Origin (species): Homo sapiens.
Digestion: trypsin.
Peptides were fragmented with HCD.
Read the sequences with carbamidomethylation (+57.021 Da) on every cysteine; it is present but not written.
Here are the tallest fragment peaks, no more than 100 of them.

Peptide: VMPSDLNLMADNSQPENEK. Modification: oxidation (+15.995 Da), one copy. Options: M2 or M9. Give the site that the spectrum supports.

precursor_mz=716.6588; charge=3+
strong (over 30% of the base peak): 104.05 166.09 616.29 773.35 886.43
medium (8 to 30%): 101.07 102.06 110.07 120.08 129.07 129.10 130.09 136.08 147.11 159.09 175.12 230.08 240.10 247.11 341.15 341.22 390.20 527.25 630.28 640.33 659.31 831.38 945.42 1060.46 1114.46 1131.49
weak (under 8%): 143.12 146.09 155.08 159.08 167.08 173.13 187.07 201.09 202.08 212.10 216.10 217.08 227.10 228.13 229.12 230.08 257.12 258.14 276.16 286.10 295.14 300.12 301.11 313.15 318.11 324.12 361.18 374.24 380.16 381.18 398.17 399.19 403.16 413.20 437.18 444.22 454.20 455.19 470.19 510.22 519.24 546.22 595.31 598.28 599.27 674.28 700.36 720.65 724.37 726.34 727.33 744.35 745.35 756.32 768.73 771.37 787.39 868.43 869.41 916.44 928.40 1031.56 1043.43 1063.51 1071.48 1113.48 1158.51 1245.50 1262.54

The answer is M2, corresponding to VM[+15.9949]PSDLNLMADNSQPENEK. ion(s): b(2) at 247.11, b(7) at 773.35 and b(8) at 886.43 | fits: M2 | does not fit: M9.

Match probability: 99%
Peak assignments: {"101.07": "imm. Q", "102.06": "imm. E", "104.05": "imm. M", "129.10": "y(1)-H2O", "130.09": "y(1)-NH3", "147.11": "y(1)", "159.08": "internal-AD-CO", "187.07": "internal-AD", "202.08": "internal-NS", "216.10": "internal-SQ", "227.10": "internal-PE", "228.13": "internal-LN", "229.12": "internal-DL", "230.08": "internal-DN", "247.11": "b(2)", "258.14": "y(2)-H2O", "276.16": "y(2)", "295.14": "internal-SQP-H2O", "300.12": "internal-PSD", "301.11": "internal-ADN", "313.15": "internal-SQP", "318.11": "internal-MAD", "341.15": "internal-PEN", "341.22": "internal-LNL", "390.20": "y(3)", "413.20": "internal-PSDL", "470.19": "internal-PENE", "519.24": "y(4)", "527.25": "internal-PSDLN", "546.22": "b(5)", "595.31": "b(6)-CH4SO", "598.28": "y(5)-H2O", "599.27": "y(5)-NH3", "616.29": "y(5)", "640.33": "internal-PSDLNL", "659.31": "b(6)", "726.34": "y(6)-H2O", "727.33": "y(6)-NH3", "744.35": "y(6)", "745.35": "a(7)", "756.32": "b(7)-NH3", "773.35": "b(7)", "831.38": "y(7)", "868.43": "b(8)-H2O", "869.41": "b(8)-NH3", "886.43": "b(8)", "928.40": "y(8)-NH3", "945.42": "y(8)", "1043.43": "y(9)-NH3", "1060.46": "y(9)", "1071.48": "b(10)-NH3", "1113.48": "y(10)-H2O", "1114.46": "y(10)-NH3", "1131.49": "y(10)", "1245.50": "y(11)-NH3", "1262.54": "y(11)"}